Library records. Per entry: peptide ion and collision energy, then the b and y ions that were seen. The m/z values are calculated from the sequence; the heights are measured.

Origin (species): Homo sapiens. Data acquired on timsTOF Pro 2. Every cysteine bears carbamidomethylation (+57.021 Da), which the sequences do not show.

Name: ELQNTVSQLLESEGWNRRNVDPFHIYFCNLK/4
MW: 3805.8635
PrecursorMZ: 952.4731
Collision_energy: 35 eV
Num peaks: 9
243.1339 522 b2
586.2831 584 b5
669.8368 999 y10++
685.3515 638 b6
844.4022 284 y6
911.9565 776 y14++
957.4863 684 y7
1235.1095 492 b21++
1357.1700 584 b23++

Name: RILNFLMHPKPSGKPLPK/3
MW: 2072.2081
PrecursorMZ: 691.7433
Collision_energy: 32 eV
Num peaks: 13
244.1656 609 y2
524.8293 691 y10++
625.8632 506 b10++
644.3879 459 b5
757.4719 506 b6
810.4637 828 b14++
823.5036 739 y8
888.5124 356 b7
915.5322 999 b16++
959.0608 554 y17++
1025.5713 493 b8
1048.6514 678 y10
1250.7190 671 b10

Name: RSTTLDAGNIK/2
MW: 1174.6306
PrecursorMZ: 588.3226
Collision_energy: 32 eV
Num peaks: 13
260.1969 307 y2
431.2613 525 y4
446.2358 376 b4
502.2984 542 y5
559.3198 201 b5
617.3253 213 y6
674.3468 457 b6
745.3839 397 b7
802.4053 999 b8
916.4483 751 b9
932.5048 51 y9
1019.5367 316 y10
1029.5323 781 b10

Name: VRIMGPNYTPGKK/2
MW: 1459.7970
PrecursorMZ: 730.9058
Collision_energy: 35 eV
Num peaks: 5
429.2820 999 y4
931.4818 493 b8
961.5101 923 y9
1032.5295 600 b9
1186.6038 619 b11

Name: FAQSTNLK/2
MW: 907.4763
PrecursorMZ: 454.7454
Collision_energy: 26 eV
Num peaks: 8
219.1128 465 b2
260.1969 389 y2
374.2398 413 y3
475.2875 217 y4
535.2511 297 b5
562.3195 826 y5
690.3781 999 y6
761.4152 421 y7

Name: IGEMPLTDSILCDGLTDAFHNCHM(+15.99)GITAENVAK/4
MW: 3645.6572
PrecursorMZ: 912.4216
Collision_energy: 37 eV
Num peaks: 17
300.1554 707 b3
431.1959 999 b4
528.2487 449 b5
641.3327 394 b6
732.3887 557 y7
742.3804 523 b7
872.8983 544 y15++
902.4942 415 y9
908.4169 591 y16++
1016.4542 727 y18++
1049.5295 455 y10
1057.5234 285 b10
1072.9962 802 y19++
1094.0084 591 b20++
1170.6075 347 b11
1239.0358 571 y22++
1502.6865 177 b14

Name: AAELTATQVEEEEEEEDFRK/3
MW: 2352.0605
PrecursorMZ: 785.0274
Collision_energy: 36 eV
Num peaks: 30
272.1241 578 b3
385.2082 395 b4
412.2009 325 y6++
450.2823 282 y3
476.7222 481 y7++
486.2558 385 b5
541.2435 199 y8++
557.2930 93 b6
565.3093 275 y4
658.3406 229 b7
670.2861 299 y10++
694.3519 189 y5
734.8074 186 y11++
784.3416 428 y12++
786.3992 325 b8
823.3945 309 y6
848.3708 504 y13++
885.4677 183 b9
898.8947 618 y14++
934.4133 856 y15++
952.4371 368 y7
984.9371 999 y16++
1041.4791 707 y17++
1081.4796 149 y8
1106.0004 743 y18++
1141.5189 319 y19++
1210.5222 289 y9
1339.5648 143 y10
1468.6074 156 y11
1567.6758 113 y12

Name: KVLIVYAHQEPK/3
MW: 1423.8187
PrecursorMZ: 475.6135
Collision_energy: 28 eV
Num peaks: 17
244.1656 500 y2
341.2547 620 b3
436.7167 999 y7++
454.3388 505 b4
462.7869 668 b8++
486.2509 831 y8++
501.2668 644 y4
542.7929 722 y9++
553.4072 554 b5
591.3375 777 b10++
599.3350 842 y10++
638.3256 175 y5
709.3628 656 y6
716.4705 132 b6
872.4261 686 y7
971.4945 169 y8
1084.5786 271 y9

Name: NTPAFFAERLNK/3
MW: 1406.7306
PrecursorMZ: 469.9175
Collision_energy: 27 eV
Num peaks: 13
216.0979 474 b2
265.6741 537 y4++
374.2398 385 y3
512.7823 571 y8++
530.3409 397 y4
531.2562 89 b5
548.3009 999 y9++
596.8273 933 y10++
659.3835 618 y5
730.4206 820 y6
877.4890 571 y7
1024.5575 474 y8
1095.5946 369 y9

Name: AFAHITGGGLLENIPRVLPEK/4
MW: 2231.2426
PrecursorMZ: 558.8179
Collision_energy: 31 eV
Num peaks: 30
290.1499 251 b3
373.2082 404 y3
378.1954 307 b8++
419.7609 270 y7++
427.2088 298 b4
486.2922 131 y4
533.3244 549 y9++
540.2929 388 b5
584.3115 152 b12++
585.3607 155 y5
597.8457 886 y10++
641.3329 203 b13++
641.3406 143 b6
654.3877 999 y11++
698.3621 46 b7
710.9297 254 y12++
739.4405 215 y13++
755.3835 102 b8
767.9512 284 y14++
796.4620 226 y15++
812.4050 482 b9
838.5145 302 y7
846.9858 293 y16++
903.5278 175 y17++
925.4890 173 b10
951.5986 152 y8
1065.6415 125 y9
1167.6157 205 b12
1194.6841 46 y10
1307.7682 111 y11

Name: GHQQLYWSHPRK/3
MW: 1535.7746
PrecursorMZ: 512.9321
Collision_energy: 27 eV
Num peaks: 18
303.2139 599 y2
400.2667 789 y3
405.7221 538 y6++
451.2048 492 b4
487.2538 999 y7++
537.3256 640 y4
543.7958 610 y8++
564.2889 277 b5
569.2649 353 b9++
607.8251 692 y9++
624.3576 589 y5
671.8544 425 y10++
727.3522 379 b6
810.4370 405 y6
913.4315 271 b7
973.5002 338 y7
1000.4636 292 b8
1086.5844 205 y8

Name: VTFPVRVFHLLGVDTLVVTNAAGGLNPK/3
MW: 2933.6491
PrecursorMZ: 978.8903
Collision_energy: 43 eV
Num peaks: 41
244.1656 314 y2
358.2085 202 y3
521.2880 429 y11++
528.3140 320 y5
542.3085 378 b9++
570.8222 434 y12++
585.3355 221 y6
598.8506 338 b10++
627.3643 285 y13++
655.3926 234 b11++
656.3726 189 y7
683.9033 245 b12++
727.4097 280 y8
733.4376 434 b13++
790.9510 344 b14++
799.4825 141 b7
841.4526 258 y9
841.4749 186 b15++
869.9885 274 y18++
898.0169 328 b16++
926.5306 304 y19++
942.5003 274 y10
946.5509 192 b8
947.5511 999 b17++
997.0853 237 b18++
1041.5687 325 y11
1047.6091 170 b19++
1083.6099 210 b9
1140.1492 442 b21++
1140.6372 317 y12
1175.6677 144 b22++
1196.6938 197 b10
1204.1785 173 b23++
1232.6892 197 b24++
1253.7212 192 y13
1289.2312 120 b25++
1309.7780 112 b11
1346.2527 179 b26++
1354.7689 125 y14
1469.7958 59 y15
1625.8857 24 y17